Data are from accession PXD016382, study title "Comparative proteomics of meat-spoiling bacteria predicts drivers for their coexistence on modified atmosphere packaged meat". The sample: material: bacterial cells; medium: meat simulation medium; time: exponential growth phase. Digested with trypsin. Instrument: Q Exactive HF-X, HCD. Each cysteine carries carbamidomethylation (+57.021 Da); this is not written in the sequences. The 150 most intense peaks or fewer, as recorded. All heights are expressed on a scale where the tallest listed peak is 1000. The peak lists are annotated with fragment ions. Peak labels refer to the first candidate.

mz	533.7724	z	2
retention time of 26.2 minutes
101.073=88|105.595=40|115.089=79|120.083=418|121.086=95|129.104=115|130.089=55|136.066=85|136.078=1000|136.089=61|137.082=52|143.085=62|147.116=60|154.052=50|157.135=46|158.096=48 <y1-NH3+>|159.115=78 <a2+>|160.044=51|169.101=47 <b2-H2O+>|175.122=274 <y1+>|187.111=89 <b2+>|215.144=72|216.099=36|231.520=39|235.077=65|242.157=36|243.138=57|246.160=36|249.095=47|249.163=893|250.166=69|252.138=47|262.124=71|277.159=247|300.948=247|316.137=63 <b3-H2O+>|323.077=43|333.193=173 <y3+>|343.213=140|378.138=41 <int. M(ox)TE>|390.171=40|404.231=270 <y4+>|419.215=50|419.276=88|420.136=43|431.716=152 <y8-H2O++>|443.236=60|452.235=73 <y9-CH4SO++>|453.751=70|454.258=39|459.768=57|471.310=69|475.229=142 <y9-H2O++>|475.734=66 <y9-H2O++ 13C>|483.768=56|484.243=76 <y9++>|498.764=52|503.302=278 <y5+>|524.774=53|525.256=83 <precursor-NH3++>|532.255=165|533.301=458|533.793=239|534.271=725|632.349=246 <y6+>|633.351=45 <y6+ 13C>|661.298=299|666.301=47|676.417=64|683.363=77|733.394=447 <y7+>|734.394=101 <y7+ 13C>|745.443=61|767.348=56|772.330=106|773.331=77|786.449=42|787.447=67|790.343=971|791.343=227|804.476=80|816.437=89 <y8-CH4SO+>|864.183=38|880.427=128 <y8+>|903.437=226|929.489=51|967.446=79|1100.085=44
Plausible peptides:
1) VSM(ox)TEVAGTR	99%
Precursor mass error: +16.7 ppm; Share of listed intensity explained: 24%; Backbone bonds with an ion: 8 of 9; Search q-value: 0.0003; From protein: Pyruvate kinase (pyk, A0A1D2LXA8); Protein's organism: Brochothrix thermosphacta; Observed mass: 1065.530 Da